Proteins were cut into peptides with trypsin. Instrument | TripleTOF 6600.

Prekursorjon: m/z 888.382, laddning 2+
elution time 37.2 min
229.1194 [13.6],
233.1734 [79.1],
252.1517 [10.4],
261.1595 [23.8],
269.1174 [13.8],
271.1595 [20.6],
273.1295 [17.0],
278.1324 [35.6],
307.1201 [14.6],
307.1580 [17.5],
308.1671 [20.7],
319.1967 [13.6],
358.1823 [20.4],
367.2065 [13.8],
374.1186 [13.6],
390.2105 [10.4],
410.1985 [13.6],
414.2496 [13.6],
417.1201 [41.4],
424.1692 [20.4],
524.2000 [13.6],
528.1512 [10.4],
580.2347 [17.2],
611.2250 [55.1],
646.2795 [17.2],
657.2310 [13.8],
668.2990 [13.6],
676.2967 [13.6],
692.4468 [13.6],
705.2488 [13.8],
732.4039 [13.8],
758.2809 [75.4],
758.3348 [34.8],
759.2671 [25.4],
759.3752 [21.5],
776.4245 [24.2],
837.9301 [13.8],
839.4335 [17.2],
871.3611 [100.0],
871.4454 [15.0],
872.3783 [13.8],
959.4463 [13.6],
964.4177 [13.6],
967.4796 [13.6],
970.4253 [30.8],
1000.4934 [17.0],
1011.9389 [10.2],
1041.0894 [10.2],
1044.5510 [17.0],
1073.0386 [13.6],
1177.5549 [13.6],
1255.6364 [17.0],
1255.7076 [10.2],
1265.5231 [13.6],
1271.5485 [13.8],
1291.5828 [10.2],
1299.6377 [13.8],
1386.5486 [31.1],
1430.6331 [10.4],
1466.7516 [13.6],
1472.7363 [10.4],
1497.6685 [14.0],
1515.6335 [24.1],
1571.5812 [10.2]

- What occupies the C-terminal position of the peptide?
  Lysine, written K.

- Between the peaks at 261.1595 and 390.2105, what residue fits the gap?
  The residue matching the gap of 129.0510 is glutamate (E), residue mass 129.0426.

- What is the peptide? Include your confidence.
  {"FLEDGDEVIFSGC(+57.02)C(+57.02)K": "very strong, 99%"}

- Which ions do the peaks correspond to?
  y7 at 871.36; a2 at 233.17; y6 at 758.28; y5 at 611.23; EDGD internal at 417.12; y13 2+ at 758.33; y12 at 1386.55; y8 at 970.43; y13 at 1515.63; b2 at 261.16; b9-H2O at 1000.49; y11 at 1271.55; y7 M+1 at 872.38; y4 at 524.20; b3 at 390.21; b12-H2O at 1291.58

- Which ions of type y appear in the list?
  y4, y5, y6, y7, y8, y11, y12 and y13.

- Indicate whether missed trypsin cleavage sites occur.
  It has none.

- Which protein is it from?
  Fumarylacetoacetase (COLO4_31878, A0A1R3H374), residues 387 to 401.